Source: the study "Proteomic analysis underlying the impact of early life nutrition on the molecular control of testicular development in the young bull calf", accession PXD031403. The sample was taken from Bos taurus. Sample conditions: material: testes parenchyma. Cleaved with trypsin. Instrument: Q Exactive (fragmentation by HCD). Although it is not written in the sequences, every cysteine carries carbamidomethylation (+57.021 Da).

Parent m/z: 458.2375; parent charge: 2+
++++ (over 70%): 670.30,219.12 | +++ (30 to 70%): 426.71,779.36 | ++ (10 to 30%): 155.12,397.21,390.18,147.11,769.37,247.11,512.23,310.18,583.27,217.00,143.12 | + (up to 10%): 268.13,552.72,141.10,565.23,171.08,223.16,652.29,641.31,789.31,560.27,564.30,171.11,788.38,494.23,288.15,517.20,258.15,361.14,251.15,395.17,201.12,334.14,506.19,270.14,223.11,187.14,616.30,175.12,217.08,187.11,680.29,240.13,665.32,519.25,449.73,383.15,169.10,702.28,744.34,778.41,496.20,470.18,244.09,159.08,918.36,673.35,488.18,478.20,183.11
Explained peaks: 147.11 = y1 | 769.37 = b6 | 223.16 = a2 | 641.31 = b5 | 494.23 = b4 | 258.15 = y2-NH3 | 251.15 = b2 | 665.32 = y5 | 519.25 = y4-NH3 | 449.73 = precursor-NH3^2 | 778.41 = y6
Rank 1: HIENFQK
Est. probability: 0.90
Modified residues: none
Theoretical neutral mass: 914.4610 Da
Precursor mass error: -0.6 ppm
Explained intensity: 12%
Measured neutral mass: 914.460 Da
Residues the ladder does not order: E3-N4
Likely interfering peptide: M(+15.99)VSADSYK/2 at m/z 458.71, with 247.11 = b2 | 310.18 = y2 | 334.14 = b3 | 397.21 = y3 | 512.23 = y4 | 583.27 = y5 | 670.30 = y6